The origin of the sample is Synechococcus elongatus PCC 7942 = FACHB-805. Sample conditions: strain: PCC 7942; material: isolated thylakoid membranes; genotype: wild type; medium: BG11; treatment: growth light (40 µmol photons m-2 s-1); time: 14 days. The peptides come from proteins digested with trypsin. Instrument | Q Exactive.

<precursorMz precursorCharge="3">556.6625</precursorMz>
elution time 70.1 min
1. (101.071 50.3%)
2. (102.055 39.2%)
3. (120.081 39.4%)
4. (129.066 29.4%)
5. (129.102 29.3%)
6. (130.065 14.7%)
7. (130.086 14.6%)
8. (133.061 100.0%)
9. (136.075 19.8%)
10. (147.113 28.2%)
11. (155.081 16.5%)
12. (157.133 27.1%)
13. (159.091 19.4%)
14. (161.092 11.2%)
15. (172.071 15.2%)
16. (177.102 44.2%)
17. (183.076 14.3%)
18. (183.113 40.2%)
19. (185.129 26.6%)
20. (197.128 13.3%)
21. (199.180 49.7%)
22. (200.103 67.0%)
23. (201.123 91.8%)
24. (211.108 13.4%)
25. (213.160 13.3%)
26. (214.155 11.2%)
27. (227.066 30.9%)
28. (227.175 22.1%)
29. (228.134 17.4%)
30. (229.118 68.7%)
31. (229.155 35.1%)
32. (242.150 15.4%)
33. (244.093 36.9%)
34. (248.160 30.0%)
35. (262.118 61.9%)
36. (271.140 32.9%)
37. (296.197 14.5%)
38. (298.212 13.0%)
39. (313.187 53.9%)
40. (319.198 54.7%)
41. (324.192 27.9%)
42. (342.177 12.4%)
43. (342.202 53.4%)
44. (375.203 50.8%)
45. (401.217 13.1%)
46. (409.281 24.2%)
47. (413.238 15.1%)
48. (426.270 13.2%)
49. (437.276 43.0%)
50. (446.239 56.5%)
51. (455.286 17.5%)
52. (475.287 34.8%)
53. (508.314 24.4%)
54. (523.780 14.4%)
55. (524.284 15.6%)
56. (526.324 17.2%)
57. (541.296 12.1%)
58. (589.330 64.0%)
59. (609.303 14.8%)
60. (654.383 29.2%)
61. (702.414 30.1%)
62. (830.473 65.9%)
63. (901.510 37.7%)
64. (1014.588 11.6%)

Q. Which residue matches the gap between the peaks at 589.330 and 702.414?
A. The match is leucine or isoleucine (L/I): gap 113.084, residue mass 113.084.

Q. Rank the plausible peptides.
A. EVLIAQIAGAINGVATK
Estimated probability: 99%

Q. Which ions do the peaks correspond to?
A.
a2 201.123
b2 229.118
int. AGA 200.103
y9 830.473
y6 589.330
y3 319.198
int. IAQ 313.187
b3 342.202
immonium Q 101.071
b4-18 437.276
a1 102.055
y10 901.510
y5 475.287
int. NGV 271.140
y7 702.414
y2 248.160
y1-18 129.102
b6 654.383
y1 147.113
b3-18 324.192
b5-18 508.314
b4 455.286
int. GVA 228.134
b5 526.324
int. IAG 242.150
y1-17 130.086
b2-18 211.108
int. LIAQ 426.270
int. LIA 298.212
int. NGVA 342.177
y11 1014.588

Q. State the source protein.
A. Large ribosomal subunit protein uL10 (rplJ, Q31QK5), residues 134 to 150.

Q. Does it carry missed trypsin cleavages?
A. No missed sites.